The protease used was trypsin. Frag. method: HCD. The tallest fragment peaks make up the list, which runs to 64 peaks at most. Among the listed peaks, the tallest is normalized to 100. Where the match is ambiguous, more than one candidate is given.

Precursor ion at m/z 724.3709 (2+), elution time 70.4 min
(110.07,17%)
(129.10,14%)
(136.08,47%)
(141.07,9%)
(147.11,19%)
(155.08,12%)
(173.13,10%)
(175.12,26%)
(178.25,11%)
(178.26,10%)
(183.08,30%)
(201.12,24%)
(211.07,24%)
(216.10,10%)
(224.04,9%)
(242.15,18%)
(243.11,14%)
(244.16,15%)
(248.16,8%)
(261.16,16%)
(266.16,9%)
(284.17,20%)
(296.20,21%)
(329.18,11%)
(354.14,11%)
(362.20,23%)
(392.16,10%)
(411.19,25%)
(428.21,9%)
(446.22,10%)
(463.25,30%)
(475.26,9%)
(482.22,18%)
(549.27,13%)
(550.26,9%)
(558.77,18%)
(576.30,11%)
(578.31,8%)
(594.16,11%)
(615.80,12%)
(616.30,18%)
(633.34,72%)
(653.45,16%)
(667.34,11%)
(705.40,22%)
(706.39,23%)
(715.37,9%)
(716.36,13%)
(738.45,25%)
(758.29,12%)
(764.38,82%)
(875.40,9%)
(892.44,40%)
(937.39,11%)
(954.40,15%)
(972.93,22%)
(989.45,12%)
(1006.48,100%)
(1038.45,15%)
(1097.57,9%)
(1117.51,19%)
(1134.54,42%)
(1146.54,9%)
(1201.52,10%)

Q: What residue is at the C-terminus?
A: Arginine, symbol R.

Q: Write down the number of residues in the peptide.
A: 13 amino acid residues.

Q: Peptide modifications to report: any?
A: No modifications to list.

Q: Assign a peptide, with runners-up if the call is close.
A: LSLQNQMGTNSVR (confidence 99%)

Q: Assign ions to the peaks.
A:
  173.13 a2
  175.12 y1
  201.12 b2
  216.10 internal TN
  242.15 internal LQ
  243.11 internal QN
  296.20 b3-H2O
  329.18 internal SLQ
  475.26 y4
  558.77 y10-H2O++
  576.30 y5
  615.80 y11-NH3++
  616.30 y6-NH3
  633.34 y6
  667.34 b6-NH3
  715.37 p-H2O++
  764.38 y7
  875.40 y8-NH3
  892.44 y8
  989.45 y9-NH3
  1006.48 y9
  1117.51 y10-NH3
  1134.54 y10

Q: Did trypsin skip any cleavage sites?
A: It has none.

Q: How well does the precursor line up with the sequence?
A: The calculated m/z comes out at 724.3697, for an error of +1.6 ppm.